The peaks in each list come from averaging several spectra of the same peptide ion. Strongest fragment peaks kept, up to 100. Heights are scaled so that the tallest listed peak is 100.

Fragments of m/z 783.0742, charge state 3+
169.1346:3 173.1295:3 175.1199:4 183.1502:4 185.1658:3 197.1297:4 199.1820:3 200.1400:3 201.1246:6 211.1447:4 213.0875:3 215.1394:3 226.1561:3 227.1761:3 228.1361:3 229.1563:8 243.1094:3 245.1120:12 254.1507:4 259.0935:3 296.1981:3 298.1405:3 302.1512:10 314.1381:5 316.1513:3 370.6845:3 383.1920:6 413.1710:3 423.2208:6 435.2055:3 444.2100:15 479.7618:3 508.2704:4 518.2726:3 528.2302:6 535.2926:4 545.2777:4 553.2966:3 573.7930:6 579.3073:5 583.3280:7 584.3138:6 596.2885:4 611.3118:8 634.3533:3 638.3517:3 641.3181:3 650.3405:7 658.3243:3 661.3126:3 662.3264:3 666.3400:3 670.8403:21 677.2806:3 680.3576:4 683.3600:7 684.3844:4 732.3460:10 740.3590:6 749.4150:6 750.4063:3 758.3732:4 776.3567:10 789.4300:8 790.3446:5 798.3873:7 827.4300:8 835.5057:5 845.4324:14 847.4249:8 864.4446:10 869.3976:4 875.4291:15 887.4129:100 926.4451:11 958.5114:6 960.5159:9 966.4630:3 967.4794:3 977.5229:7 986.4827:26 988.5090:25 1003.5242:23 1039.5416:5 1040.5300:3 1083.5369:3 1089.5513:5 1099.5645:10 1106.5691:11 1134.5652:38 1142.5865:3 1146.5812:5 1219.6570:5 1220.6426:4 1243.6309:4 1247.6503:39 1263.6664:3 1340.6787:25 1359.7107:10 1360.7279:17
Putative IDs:
  RFVDEEVLPGVELDVAAFWR [almost certain, 99%]
Modifications: none | Monoisotopic mass: 2346.2008 Da | Share of listed intensity explained: 21% | Bond coverage: 13 of 19
Marked peaks:
y1 +R: 175.12
y3 +FW: 508.27
y4 +A: 579.31
y5 +A: 650.34
y6 +V: 749.42
y7 +D: 864.44
y8 +L: 977.52
y9 +E: 1106.57
y12 +PGV: 1359.71
y12++: 680.36
b4: 518.27
b6 +EE: 776.36
b7 +V: 875.43
b8 +L: 988.51
b10 +PG: 1142.59
y7-NH3: 847.42
y9-NH3: 1089.55
y9-NH3++: 545.28
a8: 960.52
y6 13C: 750.41
y12 13C: 1360.73

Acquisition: The biological material was derived from Escherichia coli. Note that fragmentation was by HCD.